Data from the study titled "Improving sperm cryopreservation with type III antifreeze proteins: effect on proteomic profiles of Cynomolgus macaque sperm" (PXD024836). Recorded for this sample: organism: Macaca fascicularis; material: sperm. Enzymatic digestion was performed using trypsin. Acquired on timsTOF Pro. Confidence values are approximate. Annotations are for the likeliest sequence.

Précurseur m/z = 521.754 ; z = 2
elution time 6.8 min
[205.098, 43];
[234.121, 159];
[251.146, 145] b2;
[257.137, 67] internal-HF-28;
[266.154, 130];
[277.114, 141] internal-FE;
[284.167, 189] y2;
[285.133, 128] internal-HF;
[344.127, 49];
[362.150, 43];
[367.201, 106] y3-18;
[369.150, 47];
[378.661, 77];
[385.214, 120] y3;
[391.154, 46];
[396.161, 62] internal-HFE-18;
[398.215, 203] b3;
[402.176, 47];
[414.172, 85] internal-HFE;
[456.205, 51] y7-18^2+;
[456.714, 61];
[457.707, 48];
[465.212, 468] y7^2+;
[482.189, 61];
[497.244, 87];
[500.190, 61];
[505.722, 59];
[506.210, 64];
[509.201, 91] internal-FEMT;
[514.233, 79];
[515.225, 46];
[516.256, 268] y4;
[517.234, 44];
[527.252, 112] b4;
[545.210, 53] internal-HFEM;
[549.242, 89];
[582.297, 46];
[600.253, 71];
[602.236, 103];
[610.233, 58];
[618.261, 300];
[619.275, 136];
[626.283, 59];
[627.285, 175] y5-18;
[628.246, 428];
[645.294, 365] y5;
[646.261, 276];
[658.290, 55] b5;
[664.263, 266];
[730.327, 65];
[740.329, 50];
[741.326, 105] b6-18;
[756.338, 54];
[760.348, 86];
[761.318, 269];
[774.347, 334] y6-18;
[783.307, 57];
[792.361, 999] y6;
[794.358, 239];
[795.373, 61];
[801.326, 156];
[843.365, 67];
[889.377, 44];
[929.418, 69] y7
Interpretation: LHFEMTHK (confidence 0.99)
Molecular formula: C47H71N13O12S
Backbone bonds with an ion: 6 of 7
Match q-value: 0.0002
Order taken from the database: H7-K8